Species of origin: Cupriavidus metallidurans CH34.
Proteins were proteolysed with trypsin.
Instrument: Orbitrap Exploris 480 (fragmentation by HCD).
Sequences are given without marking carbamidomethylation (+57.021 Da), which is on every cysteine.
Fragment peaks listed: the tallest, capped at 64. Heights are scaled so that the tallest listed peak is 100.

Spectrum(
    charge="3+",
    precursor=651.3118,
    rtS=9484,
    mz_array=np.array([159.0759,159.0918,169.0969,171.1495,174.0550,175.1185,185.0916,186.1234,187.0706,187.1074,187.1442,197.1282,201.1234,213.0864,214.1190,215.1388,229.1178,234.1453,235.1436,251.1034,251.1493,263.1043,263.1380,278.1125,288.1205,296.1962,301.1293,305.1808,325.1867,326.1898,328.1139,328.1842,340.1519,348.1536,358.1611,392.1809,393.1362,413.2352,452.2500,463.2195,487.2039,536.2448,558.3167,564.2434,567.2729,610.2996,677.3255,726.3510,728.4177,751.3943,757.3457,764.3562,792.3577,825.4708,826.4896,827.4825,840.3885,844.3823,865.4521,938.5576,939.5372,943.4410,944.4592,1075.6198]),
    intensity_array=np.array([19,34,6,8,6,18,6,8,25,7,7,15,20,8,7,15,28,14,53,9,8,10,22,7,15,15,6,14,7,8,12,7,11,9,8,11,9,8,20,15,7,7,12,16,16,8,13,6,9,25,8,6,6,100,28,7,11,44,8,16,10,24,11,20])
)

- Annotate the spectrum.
  234.1453 y2 +SK; 305.1808 y3 +A; 452.2500 y4 +F; 567.2729 y5 +D; 757.3457 y6 +W[Trp->Kynurenin]; 844.3823 y7 +S; 943.4410 y8 +V; 263.1380 b2 +YV; 392.1809 b3 +E; 463.2195 b4 +A; 235.1436 a2; 348.1536 internal EAF; 393.1362 internal SW[Trp->Kynurenin]D; 159.0918 immonium W

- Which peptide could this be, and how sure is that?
  YVEAFWNVVSW[Trp->Kynurenin]DFASK - 90%